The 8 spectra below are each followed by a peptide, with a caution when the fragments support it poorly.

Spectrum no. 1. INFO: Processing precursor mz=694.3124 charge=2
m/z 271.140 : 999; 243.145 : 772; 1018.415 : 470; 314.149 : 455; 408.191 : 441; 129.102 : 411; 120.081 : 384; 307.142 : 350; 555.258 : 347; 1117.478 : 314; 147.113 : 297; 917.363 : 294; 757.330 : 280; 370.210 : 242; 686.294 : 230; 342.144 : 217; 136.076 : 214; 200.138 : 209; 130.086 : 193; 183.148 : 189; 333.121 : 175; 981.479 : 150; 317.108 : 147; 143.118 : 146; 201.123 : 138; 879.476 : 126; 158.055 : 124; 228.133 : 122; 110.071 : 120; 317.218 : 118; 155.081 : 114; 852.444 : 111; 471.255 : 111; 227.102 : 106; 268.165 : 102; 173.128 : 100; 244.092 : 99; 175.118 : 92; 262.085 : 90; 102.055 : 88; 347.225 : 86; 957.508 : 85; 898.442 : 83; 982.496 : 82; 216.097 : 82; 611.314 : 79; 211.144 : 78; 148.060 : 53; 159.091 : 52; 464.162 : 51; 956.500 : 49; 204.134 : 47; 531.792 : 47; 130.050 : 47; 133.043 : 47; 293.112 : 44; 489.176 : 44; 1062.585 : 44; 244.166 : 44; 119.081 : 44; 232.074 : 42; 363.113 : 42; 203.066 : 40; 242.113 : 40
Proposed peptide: [Carbamyl]-GGIVTC[Carbamidomethyl]AMFTC[Carbamidomethyl]K - 0.85; or anything else - 0.15
Formula: C57H94N16O18S3; Calculated mass: 1386.6094 Da; Bonds covered: 10 of 11; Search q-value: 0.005; Neutral mass: 1386.610 Da
Ion assignments:
m/z 271.140: b3
m/z 243.145: a3
m/z 1018.415: y8
m/z 408.191: y3
m/z 129.102: y1-18
m/z 120.081: F immonium
m/z 307.142: y2
m/z 555.258: y4
m/z 1117.478: y9
m/z 147.113: y1
m/z 917.363: y7
m/z 757.330: y6
m/z 370.210: b4
m/z 686.294: y5
m/z 130.086: y1-17
m/z 333.121: internal TC[Carbamidomethyl]A
m/z 201.123: internal VT
m/z 158.055: b2
m/z 471.255: b5
m/z 173.128: internal VT-28
m/z 262.085: internal TC[Carbamidomethyl]
m/z 464.162: internal TC[Carbamidomethyl]AM
m/z 133.043: C(cam) immonium
m/z 232.074: internal C[Carbamidomethyl]A
m/z 363.113: internal C[Carbamidomethyl]AM

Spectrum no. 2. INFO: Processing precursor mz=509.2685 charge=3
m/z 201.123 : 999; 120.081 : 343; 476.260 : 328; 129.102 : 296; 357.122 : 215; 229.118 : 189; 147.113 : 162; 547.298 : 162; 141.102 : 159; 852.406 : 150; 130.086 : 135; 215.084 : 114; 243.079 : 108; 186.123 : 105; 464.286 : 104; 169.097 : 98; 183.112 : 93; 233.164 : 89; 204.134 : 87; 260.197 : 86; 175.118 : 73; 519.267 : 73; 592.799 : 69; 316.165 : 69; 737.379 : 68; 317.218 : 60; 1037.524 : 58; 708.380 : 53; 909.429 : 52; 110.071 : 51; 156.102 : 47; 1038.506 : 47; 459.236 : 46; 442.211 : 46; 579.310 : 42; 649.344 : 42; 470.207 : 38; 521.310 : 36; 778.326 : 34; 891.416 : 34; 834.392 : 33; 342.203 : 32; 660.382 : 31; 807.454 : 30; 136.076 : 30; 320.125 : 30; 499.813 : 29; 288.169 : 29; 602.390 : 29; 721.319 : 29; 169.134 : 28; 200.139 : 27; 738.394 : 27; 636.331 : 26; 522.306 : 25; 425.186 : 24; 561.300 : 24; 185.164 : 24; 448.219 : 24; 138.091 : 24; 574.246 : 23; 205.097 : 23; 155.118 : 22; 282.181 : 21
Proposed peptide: DLLFK[Carbamidomethyl]DSADGFLK - 0.50; or DLLFKD[Carbamidomethyl]SADGFLK - 0.25; or anything else - 0.25
Neutral mass: 1524.784 Da
Ion assignments, assuming the first:
m/z 201.123: a2
m/z 120.081: F immonium
m/z 129.102: y1-18
m/z 229.118: b2
m/z 147.113: y1
m/z 852.406: y8
m/z 130.086: y1-17
m/z 464.286: y4
m/z 204.134: y3^2
m/z 260.197: y2
m/z 519.267: y9^2
m/z 592.799: y10^2
m/z 737.379: y7
m/z 1037.524: y9
m/z 579.310: y5
m/z 649.344: y11^2
m/z 834.392: y8-18
m/z 342.203: b3
m/z 320.125: internal DGF
m/z 561.300: y5-18
m/z 448.219: internal FK[Carbamidomethyl]D
m/z 205.097: internal GF

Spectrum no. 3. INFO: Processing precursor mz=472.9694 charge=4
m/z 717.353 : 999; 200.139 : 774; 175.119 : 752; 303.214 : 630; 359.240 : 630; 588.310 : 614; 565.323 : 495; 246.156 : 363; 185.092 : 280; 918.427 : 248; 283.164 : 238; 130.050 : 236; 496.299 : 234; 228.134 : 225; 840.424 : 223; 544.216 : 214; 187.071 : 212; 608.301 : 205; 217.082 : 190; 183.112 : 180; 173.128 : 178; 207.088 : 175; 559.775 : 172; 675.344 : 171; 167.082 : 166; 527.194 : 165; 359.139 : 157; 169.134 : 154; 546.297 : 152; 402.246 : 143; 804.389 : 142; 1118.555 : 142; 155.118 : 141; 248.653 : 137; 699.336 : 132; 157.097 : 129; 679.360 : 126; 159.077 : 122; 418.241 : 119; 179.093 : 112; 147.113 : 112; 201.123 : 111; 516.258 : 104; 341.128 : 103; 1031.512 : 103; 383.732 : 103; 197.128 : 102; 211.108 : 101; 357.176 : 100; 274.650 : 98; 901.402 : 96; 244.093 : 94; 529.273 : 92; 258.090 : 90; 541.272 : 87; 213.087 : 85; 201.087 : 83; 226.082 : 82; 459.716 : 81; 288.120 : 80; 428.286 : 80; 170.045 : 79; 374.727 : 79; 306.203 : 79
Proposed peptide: C[Carbamidomethyl]PTQGEPSLNEEQDKR isolated at M+1 - 0.99
Formula: C75H122N24O31S; Calculated mass: 1886.8429 Da; Bonds covered: 13 of 15; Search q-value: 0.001; Neutral mass: 1887.848 Da (M+1 peak)
Ion assignments:
m/z 175.119: y1
m/z 303.214: y2
m/z 918.427: y7
m/z 544.216: b5
m/z 608.301: y10^2
m/z 559.775: y9^2
m/z 675.344: y5
m/z 527.194: b5-17
m/z 359.139: b3
m/z 546.297: y4
m/z 804.389: y6
m/z 1118.555: y9
m/z 418.241: y3
m/z 516.258: y8^2
m/z 341.128: b3-18
m/z 1031.512: y8
m/z 357.176: internal LNE
m/z 901.402: y7-17
m/z 529.273: y4-17
m/z 258.090: b2
m/z 459.716: y7^2

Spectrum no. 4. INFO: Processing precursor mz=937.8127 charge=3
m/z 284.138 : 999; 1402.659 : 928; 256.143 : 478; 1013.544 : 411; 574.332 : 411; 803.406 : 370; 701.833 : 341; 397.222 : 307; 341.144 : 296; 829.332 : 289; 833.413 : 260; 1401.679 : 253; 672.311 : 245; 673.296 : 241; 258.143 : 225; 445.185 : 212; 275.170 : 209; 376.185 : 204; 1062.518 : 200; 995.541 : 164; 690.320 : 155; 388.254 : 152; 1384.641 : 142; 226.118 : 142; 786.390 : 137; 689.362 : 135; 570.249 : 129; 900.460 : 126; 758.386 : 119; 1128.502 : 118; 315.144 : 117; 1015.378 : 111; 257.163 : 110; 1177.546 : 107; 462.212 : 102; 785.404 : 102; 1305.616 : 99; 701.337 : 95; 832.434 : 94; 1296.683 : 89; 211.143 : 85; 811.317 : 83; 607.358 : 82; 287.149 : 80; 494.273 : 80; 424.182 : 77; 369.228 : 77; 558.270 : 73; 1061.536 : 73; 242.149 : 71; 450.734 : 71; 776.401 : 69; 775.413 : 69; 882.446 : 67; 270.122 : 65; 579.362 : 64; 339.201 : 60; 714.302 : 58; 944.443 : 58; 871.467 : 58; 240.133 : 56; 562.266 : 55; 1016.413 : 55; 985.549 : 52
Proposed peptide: QWFLDLPLPWLPGADTQGSN[Deamidated]WIQK - 0.99
Formula: C134H191N31O36; Calculated mass: 2810.4068 Da; Bonds covered: 16 of 23; Neutral mass: 2810.416 Da
Ion assignments:
m/z 284.138: internal PW
m/z 1402.659: y13
m/z 256.143: internal PW-28
m/z 1013.544: b8
m/z 574.332: y4
m/z 803.406: b6
m/z 701.833: y13^2
m/z 397.222: internal LPW
m/z 341.144: internal PGAD
m/z 833.413: y7
m/z 672.311: b5-18
m/z 673.296: b5-17
m/z 258.143: y2-17
m/z 445.185: b3-17
m/z 275.170: y2
m/z 376.185: internal FLD
m/z 1062.518: y9
m/z 995.541: b8-18
m/z 690.320: b5
m/z 388.254: y3
m/z 1384.641: y13-18
m/z 226.118: internal PGA
m/z 689.362: y5
m/z 570.249: internal PGADTQ
m/z 900.460: b7
m/z 315.144: b2
m/z 1177.546: y10
m/z 462.212: b3
m/z 785.404: b6-18
m/z 1305.616: y12
m/z 1296.683: b10
m/z 211.143: internal LP
m/z 607.358: internal PLPWL
m/z 287.149: a2
m/z 494.273: internal PLPW
m/z 558.270: b4-17
m/z 242.149: internal IQ
m/z 775.413: a6
m/z 882.446: b7-18
m/z 339.201: internal LPGA
m/z 944.443: y8-17
m/z 562.266: internal WFLD
m/z 985.549: a8

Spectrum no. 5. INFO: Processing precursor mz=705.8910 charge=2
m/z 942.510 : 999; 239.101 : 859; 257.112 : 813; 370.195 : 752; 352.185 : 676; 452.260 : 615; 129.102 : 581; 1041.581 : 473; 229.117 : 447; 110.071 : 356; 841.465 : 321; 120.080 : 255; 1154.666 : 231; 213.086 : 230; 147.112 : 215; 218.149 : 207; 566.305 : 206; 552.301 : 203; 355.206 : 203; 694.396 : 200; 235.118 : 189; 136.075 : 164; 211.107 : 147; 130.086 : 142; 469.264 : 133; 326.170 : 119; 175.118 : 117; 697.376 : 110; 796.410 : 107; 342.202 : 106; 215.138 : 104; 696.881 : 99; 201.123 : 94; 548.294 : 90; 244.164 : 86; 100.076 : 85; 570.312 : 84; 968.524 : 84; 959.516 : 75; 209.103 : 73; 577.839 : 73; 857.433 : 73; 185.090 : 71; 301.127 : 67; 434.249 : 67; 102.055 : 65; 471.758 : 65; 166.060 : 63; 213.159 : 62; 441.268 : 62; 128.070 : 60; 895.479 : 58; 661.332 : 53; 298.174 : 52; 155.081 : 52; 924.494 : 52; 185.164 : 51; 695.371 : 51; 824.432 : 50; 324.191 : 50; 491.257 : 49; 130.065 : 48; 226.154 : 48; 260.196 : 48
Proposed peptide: [Delta:H(2)C(2)]-ETLVTFKNPHAK - 0.90
Calculated mass: 1409.7667 Da; Bonds covered: 10 of 11; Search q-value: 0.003; Neutral mass: 1409.767 Da
Ion assignments:
m/z 942.510: y8
m/z 239.101: b2-18
m/z 257.112: b2
m/z 370.195: b3
m/z 352.185: b3-18
m/z 452.260: y4
m/z 129.102: y1-18
m/z 1041.581: y9
m/z 229.117: a2
m/z 110.071: H immonium
m/z 841.465: y7
m/z 120.080: F immonium
m/z 1154.666: y10
m/z 147.112: y1
m/z 218.149: y2
m/z 566.305: y5
m/z 552.301: b5-18
m/z 355.206: y3
m/z 694.396: y6
m/z 235.118: internal PH
m/z 130.086: y1-17
m/z 469.264: b4
m/z 697.376: p-17^2
m/z 342.202: a3
m/z 215.138: internal TL
m/z 696.881: p-18^2
m/z 201.123: y2-17
m/z 570.312: b5
m/z 959.516: b8
m/z 209.103: internal HA
m/z 577.839: y10^2
m/z 434.249: y4-18
m/z 102.055: E immonium
m/z 471.758: y8^2
m/z 213.159: internal LV
m/z 441.268: a4
m/z 128.070: a1
m/z 924.494: y8-18
m/z 185.164: internal LV-28
m/z 824.432: y7-17
m/z 491.257: internal TFKN

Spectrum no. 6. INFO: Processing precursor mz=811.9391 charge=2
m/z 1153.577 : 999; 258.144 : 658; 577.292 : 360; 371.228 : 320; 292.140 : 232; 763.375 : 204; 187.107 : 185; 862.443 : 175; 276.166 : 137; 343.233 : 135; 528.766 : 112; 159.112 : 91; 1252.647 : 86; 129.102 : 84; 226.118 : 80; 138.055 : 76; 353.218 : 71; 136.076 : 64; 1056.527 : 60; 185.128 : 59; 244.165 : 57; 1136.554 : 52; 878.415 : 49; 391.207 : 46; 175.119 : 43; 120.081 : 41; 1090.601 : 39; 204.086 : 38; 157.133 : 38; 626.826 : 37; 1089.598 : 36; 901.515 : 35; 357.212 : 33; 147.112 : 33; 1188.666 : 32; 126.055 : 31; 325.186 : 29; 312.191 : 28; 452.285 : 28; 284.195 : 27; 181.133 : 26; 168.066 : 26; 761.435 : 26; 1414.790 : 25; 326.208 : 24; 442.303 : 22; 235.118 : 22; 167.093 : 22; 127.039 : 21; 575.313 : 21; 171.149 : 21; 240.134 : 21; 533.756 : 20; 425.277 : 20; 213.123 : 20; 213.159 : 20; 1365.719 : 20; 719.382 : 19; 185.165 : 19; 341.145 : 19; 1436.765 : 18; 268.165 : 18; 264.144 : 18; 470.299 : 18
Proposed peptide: SVALVPH[Carbamidomethyl]VGMGLETR - 0.90
Formula: C70H119N21O21S; Calculated mass: 1621.8610 Da; Bonds covered: 10 of 14; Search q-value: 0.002; Neutral mass: 1621.864 Da
Ion assignments:
m/z 1153.577: y10
m/z 258.144: b3
m/z 577.292: y10^2
m/z 371.228: b4
m/z 292.140: internal PH[Carbamidomethyl]
m/z 763.375: y7
m/z 187.107: b2
m/z 862.443: y8
m/z 276.166: y2
m/z 343.233: a4
m/z 528.766: y9^2
m/z 159.112: a2
m/z 1252.647: y11
m/z 353.218: b4-18
m/z 1056.527: y9
m/z 185.128: internal AL
m/z 1136.554: y10-17
m/z 391.207: internal VPH[Carbamidomethyl]
m/z 175.119: y1
m/z 157.133: internal AL-28
m/z 626.826: y11^2
m/z 452.285: b5-18
m/z 284.195: internal VAL
m/z 761.435: b7
m/z 442.303: a5
m/z 575.313: y5
m/z 240.134: b3-18
m/z 213.159: internal LV
m/z 1365.719: y12
m/z 185.165: internal LV-28
m/z 1436.765: y13
m/z 264.144: internal PH[Carbamidomethyl]-28
m/z 470.299: b5

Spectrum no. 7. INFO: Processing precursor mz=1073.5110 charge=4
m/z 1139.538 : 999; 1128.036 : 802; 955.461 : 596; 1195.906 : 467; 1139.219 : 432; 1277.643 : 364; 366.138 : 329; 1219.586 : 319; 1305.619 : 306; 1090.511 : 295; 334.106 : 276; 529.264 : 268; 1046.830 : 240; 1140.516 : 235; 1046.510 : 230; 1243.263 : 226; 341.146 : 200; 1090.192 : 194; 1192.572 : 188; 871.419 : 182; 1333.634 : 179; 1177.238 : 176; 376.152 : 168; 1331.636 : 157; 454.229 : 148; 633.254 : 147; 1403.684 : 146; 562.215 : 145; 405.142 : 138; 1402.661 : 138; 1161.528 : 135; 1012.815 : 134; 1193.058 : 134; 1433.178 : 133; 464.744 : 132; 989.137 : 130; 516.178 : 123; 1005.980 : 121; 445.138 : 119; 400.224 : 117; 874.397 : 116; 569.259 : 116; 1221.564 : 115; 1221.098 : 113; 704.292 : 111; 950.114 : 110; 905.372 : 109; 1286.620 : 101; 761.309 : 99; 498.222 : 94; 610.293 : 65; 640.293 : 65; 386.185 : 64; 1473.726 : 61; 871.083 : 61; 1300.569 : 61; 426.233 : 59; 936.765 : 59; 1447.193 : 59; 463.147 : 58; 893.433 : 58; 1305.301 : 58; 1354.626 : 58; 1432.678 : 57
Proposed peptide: VEM[Oxidation]GEAAGIFMTATPPGSRDPFPQSNAPIMDEEREIPER isolated at M+2 - 0.90
Formula: C183H286N50O63S3; Calculated mass: 4287.9875 Da; Bonds covered: 17 of 38; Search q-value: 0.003; Neutral mass: 4290.015 Da (M+2 peak)
Ion assignments:
m/z 1128.036: y19^2
m/z 955.461: y25^3
m/z 1195.906: y32^3
m/z 1139.219: y30^3
m/z 1219.586: y33^3
m/z 334.106: internal EM[Oxidation]G
m/z 529.264: y8^2
m/z 1046.510: y28^3
m/z 1243.263: y34^3
m/z 1090.192: y29^3
m/z 376.152: b3
m/z 633.254: b6
m/z 562.215: b5
m/z 405.142: internal M[Oxidation]GEA
m/z 1012.815: y27^3
m/z 1433.178: y25^2+i
m/z 464.744: y7^2
m/z 989.137: y26^3
m/z 1005.980: y17^2
m/z 400.224: y6^2
m/z 874.397: b9
m/z 569.259: b6-64
m/z 704.292: b7
m/z 761.309: b8
m/z 498.222: b5-64
m/z 610.293: internal PPGSRD
m/z 640.293: b7-64
m/z 463.147: internal EM[Oxidation]GE
m/z 893.433: y15^2
m/z 1305.301: y36^3
m/z 1432.678: y25^2

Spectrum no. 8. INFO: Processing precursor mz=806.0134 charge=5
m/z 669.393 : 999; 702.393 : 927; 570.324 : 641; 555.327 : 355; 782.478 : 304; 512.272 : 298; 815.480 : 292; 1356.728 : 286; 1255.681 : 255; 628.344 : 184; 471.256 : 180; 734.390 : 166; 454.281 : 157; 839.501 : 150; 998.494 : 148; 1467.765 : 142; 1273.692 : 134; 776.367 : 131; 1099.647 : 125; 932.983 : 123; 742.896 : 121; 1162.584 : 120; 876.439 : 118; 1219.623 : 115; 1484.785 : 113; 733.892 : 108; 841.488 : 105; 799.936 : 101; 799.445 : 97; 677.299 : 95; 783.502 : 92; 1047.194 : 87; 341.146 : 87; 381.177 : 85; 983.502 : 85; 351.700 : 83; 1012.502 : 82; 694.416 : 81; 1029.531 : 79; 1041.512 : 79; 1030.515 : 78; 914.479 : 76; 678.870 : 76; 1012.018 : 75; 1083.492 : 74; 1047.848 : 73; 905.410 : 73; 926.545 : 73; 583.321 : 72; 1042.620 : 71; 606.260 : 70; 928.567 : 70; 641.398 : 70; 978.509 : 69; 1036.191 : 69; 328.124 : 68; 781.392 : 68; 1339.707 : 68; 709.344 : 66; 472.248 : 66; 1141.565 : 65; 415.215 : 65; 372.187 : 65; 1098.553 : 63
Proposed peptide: no reliable match
Neutral mass: 4025.031 Da

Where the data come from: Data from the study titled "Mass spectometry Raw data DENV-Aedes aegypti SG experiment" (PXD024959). The study's record names Aedes aegypti and Dengue virus. Enzymatic digestion was performed using trypsin.